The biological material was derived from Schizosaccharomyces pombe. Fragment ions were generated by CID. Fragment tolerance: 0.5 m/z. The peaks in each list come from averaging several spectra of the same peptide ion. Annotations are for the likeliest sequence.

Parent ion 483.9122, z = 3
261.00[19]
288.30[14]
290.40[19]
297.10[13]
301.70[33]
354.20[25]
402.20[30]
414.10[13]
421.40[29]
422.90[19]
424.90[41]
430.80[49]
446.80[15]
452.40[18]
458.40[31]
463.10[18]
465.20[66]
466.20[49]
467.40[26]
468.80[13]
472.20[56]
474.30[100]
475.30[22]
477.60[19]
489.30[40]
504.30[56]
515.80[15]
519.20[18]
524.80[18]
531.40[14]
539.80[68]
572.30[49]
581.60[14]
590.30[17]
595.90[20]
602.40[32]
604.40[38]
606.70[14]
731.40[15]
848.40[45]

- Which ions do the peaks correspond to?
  {"y2 +LR": 288.30, "y3 +N": 402.20, "y4 +S": 489.30, "y5 +I": 602.40, "y5 2+": 301.70, "y6 +E": 731.40, "y7 2+ +E": 430.80, "y8 2+ +F": 504.30, "y9 2+ +A": 539.80, "y10 2+ +E": 604.40, "b5": 590.30, "b7 +EE": 848.40, "b7 2+": 424.90, "b9 2+ +IS": 524.80, "b3-H2O": 354.20, "b5-H2O": 572.30, "b9-H2O 2+": 515.80, "b8-H2O 2+ or y4-NH3": 472.20}

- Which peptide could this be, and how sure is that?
  ELEAFEEISNLR - 99%

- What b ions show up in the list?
  b5, b7 and b9.

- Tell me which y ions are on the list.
  y2, y3, y4, y5, y6, y7, y8, y9 and y10.

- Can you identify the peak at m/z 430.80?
  Peak at m/z 430.80, assigned y7 2+: the last 7 residues (EEISNLR), charge 2+.